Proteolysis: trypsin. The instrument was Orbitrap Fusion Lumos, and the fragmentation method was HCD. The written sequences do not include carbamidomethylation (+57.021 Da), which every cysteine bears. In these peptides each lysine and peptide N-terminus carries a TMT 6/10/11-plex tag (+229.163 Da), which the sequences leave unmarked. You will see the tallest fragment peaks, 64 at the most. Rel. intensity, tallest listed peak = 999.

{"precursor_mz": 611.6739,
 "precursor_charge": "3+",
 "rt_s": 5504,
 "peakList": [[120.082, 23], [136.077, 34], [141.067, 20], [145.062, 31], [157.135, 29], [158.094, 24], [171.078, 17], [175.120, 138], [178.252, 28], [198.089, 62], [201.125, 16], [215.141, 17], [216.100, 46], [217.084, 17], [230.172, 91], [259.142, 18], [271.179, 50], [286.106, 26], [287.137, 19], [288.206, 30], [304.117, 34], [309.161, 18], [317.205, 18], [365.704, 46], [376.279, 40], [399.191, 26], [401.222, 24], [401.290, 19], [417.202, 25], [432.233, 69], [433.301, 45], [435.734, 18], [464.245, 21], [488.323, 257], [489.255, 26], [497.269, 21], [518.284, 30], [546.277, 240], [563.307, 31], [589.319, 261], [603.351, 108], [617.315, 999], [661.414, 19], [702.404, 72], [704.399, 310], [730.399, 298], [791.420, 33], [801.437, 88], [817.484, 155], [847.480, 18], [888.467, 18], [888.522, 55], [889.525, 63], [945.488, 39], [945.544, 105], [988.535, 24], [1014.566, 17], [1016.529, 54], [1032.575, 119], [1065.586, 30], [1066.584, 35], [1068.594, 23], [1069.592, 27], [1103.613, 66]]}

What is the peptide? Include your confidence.
SDGGAIASGAITDSLIR
Estimated probability: 0.99

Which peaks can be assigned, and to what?
617.32 -> b5; 704.40 -> y6; 730.40 -> b6; 589.32 -> a5; 488.32 -> y4; 546.28 -> b4; 817.48 -> y7; 175.12 -> y1; 1032.58 -> y10; 603.35 -> y5; 945.54 -> y9; 230.17 -> tag ion; 801.44 -> b7; 702.40 -> a6; 432.23 -> b2; 1103.61 -> y11; 198.09 -> int(ASG-H2O); 888.52 -> y8; 1016.53 -> b10; 271.18 -> y2-NH3; 216.10 -> int(ASG); 945.49 -> b9; 304.12 -> int(TDS); 145.06 -> int(SG); 288.21 -> y2; 518.28 -> a4; 286.11 -> int(TDS-H2O); 489.26 -> b3; 417.20 -> int(ITDS); 988.54 -> a10; 158.09 -> y1-NH3; 287.14 -> int(ASGA); 401.29 -> y3; 888.47 -> b8; 317.21 -> b1; 215.14 -> int(IT); 217.08 -> int(TD); 1014.57 -> y10-H2O; 201.13 -> int(SL)

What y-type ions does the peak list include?
y1, y2, y3, y4, y5, y6, y7, y8, y9, y10 and y11.